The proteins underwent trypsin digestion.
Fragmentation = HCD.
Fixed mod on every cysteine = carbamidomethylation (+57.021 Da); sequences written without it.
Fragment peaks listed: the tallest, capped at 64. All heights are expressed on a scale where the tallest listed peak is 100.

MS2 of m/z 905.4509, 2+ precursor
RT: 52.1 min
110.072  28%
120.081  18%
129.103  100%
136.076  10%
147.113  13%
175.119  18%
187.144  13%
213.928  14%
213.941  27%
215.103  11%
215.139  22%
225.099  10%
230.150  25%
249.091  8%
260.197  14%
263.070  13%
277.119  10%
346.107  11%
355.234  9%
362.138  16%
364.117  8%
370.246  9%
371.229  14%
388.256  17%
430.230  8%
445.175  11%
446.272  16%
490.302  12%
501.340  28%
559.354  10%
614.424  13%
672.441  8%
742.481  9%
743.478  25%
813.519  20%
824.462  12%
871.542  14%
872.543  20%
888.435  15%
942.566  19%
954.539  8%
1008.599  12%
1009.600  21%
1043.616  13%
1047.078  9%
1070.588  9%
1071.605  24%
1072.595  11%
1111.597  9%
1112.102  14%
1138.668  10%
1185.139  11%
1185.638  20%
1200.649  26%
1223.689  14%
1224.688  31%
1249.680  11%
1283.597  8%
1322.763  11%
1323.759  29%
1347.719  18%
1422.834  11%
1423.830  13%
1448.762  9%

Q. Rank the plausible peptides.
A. VDM[Oxidation]TFEEEAQLLQLK - 99%

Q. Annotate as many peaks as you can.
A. y1-H2O 129.103; y4 501.340; y10 1200.649; y9 1071.605; y7 813.519; y8 942.566; y11 1347.719; immonium F 120.081; y3 388.256; b3 362.138; y2 260.197; y3-NH3 371.229; y5 614.424; y1 147.113; b4-H2O 445.175; int DM[Oxidation]T-H2O 346.107; b2 215.103; y3-H2O 370.246; y12 1448.762; y6 742.481; int QLL 355.234; int DM[Oxidation]T 364.117